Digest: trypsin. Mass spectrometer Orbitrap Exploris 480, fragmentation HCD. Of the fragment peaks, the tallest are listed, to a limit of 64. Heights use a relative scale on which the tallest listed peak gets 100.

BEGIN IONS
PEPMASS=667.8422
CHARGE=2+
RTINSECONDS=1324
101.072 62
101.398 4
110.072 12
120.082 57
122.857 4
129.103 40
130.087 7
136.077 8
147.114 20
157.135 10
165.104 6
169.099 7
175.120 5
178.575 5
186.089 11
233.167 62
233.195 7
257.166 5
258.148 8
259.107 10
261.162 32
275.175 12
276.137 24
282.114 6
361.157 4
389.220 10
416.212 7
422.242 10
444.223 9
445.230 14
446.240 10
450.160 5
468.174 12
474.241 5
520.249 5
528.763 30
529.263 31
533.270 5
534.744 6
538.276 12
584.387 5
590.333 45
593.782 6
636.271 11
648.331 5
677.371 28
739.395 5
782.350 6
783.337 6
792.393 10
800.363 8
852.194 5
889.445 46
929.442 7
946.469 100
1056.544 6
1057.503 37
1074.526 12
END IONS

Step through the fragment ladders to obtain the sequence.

A neutral mass of 1333.670 Da follows from the precursor at m/z 667.8422 with charge 2+.

y series, reading in from the C-terminus, initial value water plus a proton (19.018):
y1 147.114: +128.096 = K
y2 275.175: +128.061 = Q
y3 422.242: +147.067 = F
y5 590.333: +168.091 = possibly A + P
y6 677.371: +87.038 = S
y7 792.393: +115.022 = D
y8 889.445: +97.052 = P
y9 946.469: +57.024 = G
y10 1074.526: +128.057 = Q
The last y ion falls 260.15 short of MH+, which corresponds to possibly F + L/I

b series, reading in from the N-terminus, initial value a proton (1.007):
b2 261.162: +260.155 = possibly F + L/I
b3 389.220: +128.058 = Q
b4 446.240: +57.020 = G

Reading, N- to C-terminus: <260.155>QGPDS<168.091>FQK (unresolved stretches are given as masses).

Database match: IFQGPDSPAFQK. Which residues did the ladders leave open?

IF weighs 260.152, for the gap of 260.155.
PA weighs 168.090, for the gap of 168.091.
Its calculated mass is 1333.667 Da, and the precursor gives 1333.670.

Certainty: 0.99
Peaks accounted for: 147.114 -> y1; 275.175 -> y2; 422.242 -> y3; 590.333 -> y5; 677.371 -> y6; 792.393 -> y7; 889.445 -> y8; 445.230 -> y8²⁺; 946.469 -> y9; 1074.526 -> y10; 261.162 -> b2; 389.220 -> b3; 446.240 -> b4; 129.103 -> y1-H2O; 130.087 -> y1-NH3; 258.148 -> y2-NH3; 929.442 -> y9-NH3; 1057.503 -> y10-NH3; 528.763 -> y10-H2O²⁺; 233.167 -> a2; 169.099 -> int(PA); 186.089 -> int(QG); 276.137 -> int(FQ); 101.072 -> Imm-Q; 120.082 -> Imm-F; 529.263 -> y10-H2O²⁺ 13C